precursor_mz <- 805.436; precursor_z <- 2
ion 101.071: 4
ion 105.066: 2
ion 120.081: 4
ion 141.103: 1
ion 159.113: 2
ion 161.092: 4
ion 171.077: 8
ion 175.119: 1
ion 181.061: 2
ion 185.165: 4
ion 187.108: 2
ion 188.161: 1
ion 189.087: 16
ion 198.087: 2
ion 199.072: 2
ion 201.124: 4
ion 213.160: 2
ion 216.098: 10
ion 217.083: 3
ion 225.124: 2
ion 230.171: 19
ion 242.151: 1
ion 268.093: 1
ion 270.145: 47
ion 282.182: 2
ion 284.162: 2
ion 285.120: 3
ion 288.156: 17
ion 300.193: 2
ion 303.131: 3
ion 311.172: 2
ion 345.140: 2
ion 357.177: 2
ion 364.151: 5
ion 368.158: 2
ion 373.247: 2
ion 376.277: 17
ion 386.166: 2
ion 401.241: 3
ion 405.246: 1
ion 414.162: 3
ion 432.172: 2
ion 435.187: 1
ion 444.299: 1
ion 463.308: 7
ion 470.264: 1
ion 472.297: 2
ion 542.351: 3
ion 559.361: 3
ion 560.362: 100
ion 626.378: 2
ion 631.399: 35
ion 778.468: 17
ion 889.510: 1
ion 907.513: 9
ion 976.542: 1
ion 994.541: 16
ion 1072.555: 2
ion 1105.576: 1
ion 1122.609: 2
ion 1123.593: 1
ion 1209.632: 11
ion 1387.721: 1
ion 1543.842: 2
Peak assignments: 560.362 y3 | 270.145 b3-H2O | 631.399 y4 | 230.171 tag ion | 778.468 y5 | 288.156 b3 | 376.277 y1 | 189.087 b2 | 994.541 y7 | 1209.632 y9 | 216.098 internal-SQ | 907.513 y6 | 171.077 b2-H2O | 463.308 y2 | 364.151 internal-SEF | 185.165 internal-VI-CO | 201.124 internal-IS | 161.092 a2 | 101.071 imm. Q | 120.081 imm. F | 401.241 b4 | 217.083 internal-SE | 542.351 y3-H2O | 303.131 internal-SQS | 285.120 internal-SQS-H2O | 300.193 internal-SVI | 198.087 internal-SQ-H2O | 373.247 a4 | 213.160 internal-VI | 345.140 internal-QSE | 1122.609 y8 | 199.072 internal-SE-H2O | 187.108 internal-SV | 282.182 internal-SVI-H2O | 432.172 internal-SQSE | 159.113 internal-SV-CO | 1105.576 y8-NH3 | 470.264 b5-H2O | 976.542 y7-H2O | 435.187 internal-SEFA
Best candidate: TSVISQSEFAPSK[TMT6plex] - 0.99
Mods: a TMT 6/10/11-plex tag on K13; Formula: C68[13C]4H117N16[15N]O24; Monoisotopic mass: 1608.8562 Da; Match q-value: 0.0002

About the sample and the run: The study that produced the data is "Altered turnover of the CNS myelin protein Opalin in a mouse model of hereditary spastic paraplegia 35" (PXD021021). The analysed material came from Mus musculus. Conditions of this sample: material: brain myelin; mixed conditions: wild type and FA2H knockout at 6, 13 and 17 months. Protein digestion was performed with trypsin. Instrument = LTQ Orbitrap Velos. Processing: isotope clusters collapsed and converted to charge 1; other peaks left as measured.